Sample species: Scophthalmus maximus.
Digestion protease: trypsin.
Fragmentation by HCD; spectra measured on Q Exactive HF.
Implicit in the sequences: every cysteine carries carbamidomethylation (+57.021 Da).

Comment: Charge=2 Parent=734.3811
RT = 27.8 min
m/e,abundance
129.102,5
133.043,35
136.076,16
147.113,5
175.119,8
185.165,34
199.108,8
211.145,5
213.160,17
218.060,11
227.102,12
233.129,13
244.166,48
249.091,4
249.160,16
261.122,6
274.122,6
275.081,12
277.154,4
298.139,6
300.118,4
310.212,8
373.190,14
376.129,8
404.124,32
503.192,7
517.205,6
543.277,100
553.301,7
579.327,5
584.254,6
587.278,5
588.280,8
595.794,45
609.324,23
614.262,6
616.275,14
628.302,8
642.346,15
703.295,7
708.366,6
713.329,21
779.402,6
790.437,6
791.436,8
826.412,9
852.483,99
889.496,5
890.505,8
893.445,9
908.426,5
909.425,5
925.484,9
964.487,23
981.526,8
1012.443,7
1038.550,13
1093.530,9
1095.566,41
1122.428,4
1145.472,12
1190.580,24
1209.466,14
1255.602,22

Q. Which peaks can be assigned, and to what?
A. 147.113 is y(1), 244.166 is y(2), 543.277 is y(5), 642.346 is y(6), 852.483 is y(8), 981.526 is y(9), 1038.550 is y(10), 1095.566 is y(11), 1255.602 is y(12), 628.302 is y(12)²⁺, 213.160 is b(2), 373.190 is b(3), 616.275 is b(6), 713.329 is b(7), 826.412 is b(8), 925.484 is b(9), 129.102 is y(1)-H2O, 185.165 is a(2), 588.280 is a(6), 199.108 is internal-EP-CO, 211.145 is internal-PI, 218.060 is internal-CG, 227.102 is internal-EP, 274.122 is internal-LC, 275.081 is internal-CGG, 300.118 is internal-PSD, 310.212 is internal-PIV, 404.124 is internal-CGGE, 609.324 is internal-PIVPSD, 133.043 is imm C(cam)

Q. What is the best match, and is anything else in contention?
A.
#1 VLCGGEPIVPSDPK, secure, 99%